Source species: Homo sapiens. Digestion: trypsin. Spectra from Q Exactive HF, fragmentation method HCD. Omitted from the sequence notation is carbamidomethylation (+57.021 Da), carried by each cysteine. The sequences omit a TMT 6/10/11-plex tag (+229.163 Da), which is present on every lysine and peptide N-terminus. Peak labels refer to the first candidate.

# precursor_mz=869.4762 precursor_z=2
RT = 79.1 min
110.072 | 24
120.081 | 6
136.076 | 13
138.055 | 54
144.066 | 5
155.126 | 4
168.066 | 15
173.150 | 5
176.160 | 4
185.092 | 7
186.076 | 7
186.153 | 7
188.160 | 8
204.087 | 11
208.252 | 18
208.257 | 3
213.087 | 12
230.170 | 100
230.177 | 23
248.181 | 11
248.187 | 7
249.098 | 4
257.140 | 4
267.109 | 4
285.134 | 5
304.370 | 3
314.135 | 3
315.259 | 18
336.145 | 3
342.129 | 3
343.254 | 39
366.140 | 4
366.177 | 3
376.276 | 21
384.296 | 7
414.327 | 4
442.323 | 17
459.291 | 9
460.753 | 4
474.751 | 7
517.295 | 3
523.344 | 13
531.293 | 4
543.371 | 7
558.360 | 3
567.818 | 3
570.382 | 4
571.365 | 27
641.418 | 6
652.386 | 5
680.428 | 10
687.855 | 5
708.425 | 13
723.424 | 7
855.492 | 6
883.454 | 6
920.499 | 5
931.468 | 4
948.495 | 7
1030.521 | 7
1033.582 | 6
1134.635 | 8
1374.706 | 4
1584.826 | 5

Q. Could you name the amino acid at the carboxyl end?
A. The residue is lysine (K).

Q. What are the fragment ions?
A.
376.276	y1 +K
523.344	y2 +F
652.386	y3 +E
723.424	y4 +A
883.454	y5 +C
1030.521	y6 +F
343.254	b1 +L
442.323	b2 +V
571.365	b3 +E
708.425	b4 +H
855.492	b5 +F
315.259	a1
414.327	a2
543.371	a3
680.428	a4
366.177	internal-VEH
110.072	imm(H)
120.081	imm(F)
230.170	tag ion

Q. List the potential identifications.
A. LVEHFCAEFK - 99%

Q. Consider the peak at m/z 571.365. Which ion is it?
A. m/z 571.365 corresponds to b3, i.e. the first 3 residues (LVE), charge 1+.

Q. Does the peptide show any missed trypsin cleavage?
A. Count: 0.

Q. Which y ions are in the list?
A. y1, y2, y3, y4, y5 and y6.